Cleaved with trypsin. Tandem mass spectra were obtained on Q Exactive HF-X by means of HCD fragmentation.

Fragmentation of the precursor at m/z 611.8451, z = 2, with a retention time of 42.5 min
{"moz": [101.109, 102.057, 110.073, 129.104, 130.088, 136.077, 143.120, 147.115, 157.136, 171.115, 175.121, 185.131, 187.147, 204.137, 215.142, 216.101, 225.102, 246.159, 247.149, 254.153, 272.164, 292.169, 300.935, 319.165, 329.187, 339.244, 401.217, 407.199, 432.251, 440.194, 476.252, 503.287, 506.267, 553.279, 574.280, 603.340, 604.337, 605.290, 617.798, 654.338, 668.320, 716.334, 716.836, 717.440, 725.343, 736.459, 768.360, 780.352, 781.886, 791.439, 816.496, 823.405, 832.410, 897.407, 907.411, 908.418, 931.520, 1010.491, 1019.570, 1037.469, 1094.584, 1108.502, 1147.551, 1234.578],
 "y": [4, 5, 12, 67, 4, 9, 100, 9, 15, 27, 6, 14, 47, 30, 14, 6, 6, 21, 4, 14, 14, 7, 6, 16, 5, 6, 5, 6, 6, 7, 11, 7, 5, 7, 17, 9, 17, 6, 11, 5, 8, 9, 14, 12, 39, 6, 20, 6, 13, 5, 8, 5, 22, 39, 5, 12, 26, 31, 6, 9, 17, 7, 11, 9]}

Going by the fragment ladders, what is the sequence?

A precursor at m/z 611.8451 with charge 2+ means a neutral mass of 1221.676 Da.

y ions in order from the C-terminus, measured from water plus a proton (19.018):
y1 147.115: +128.097 = K
y2 204.137: +57.022 = G
y3 319.165: +115.028 = D
y4 432.251: +113.086 = L/I
y5 503.287: +71.036 = A
y6 604.337: +101.050 = T
y8 816.496: +212.159 = a gap consistent with L/I + V
y9 931.520: +115.024 = D
y10 1094.584: +163.064 = Y
End of the y ladder to MH+: 128.10 = K

Here is the b series, read from the N-terminus and starting from a proton (1.007):
b2 292.169: +291.162 = a gap consistent with K + Y
b3 407.199: +115.030 = D
b4 506.267: +99.068 = V
b? 791.439: +285.172 = residues left unassigned

Joining the ladders at b 506.267 and y 604.337: 113.09 = L/I

Sequence matched: KYDVITAIDGK (theoretical mass 1221.661 Da). The ladders do not distinguish L from I.

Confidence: secure, 99%
Interpreted peaks:
- y(1) +K, 147.12
- y(2) +G, 204.14
- y(3) +D, 319.17
- y(4) +I, 432.25
- y(5) +A, 503.29
- y(6) +T, 604.34
- y(8) +VI, 816.50
- y(9) +D, 931.52
- y(10) +Y, 1094.58
- b(2) +KY, 292.17
- b(3) +D, 407.20
- b(4) +V, 506.27
- b(7) +ITA, 791.44
- y(1)-H2O, 129.10
- y(1)-NH3, 130.09
- a(1), 101.11
- Imm-Y, 136.08
Another precursor seems to contribute: GITINTSHIEYETEAR (3+), giving b(2) 171.12, y(1) 175.12, y(2) 246.16, b(3) 272.16, y(4) 476.25, y(6) 768.36, y(7) 897.41, y(8) 1010.49, y(9) 1147.55, y(10) 1234.58